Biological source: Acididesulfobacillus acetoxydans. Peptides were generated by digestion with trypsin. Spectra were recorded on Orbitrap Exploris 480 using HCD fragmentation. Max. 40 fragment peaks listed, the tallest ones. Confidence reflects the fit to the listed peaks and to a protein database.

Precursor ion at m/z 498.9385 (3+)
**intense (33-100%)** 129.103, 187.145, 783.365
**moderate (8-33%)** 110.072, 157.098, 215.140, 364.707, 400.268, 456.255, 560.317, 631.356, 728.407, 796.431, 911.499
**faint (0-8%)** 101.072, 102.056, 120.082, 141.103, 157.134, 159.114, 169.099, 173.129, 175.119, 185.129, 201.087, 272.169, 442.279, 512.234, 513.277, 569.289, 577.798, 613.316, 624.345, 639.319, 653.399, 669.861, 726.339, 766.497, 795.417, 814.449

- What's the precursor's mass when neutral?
  1493.794 Da [(m/z − 1.00728) × 3].

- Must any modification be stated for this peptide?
  No reportable modification.

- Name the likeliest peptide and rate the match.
  GVLAENPGEIDPRK, probability 0.99

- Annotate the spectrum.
  102.056 = immonium E, 129.103 = a2+, 157.098 = b2+, 400.268 = y3+, 456.255 = y8++, 513.277 = y9++, 569.289 = y10-NH3++, 577.798 = y10++, 613.316 = y11++, 669.861 = y12++, 796.431 = y7-H2O+, 814.449 = y7+, 911.499 = y8+
Further peaks fit a co-eluting peptide: SVAKPLGLPAGQVTR (3+), giving 175.119 = y1+, 560.317 = y5+, 631.356 = y6+, 653.399 = b7+, 728.407 = y7+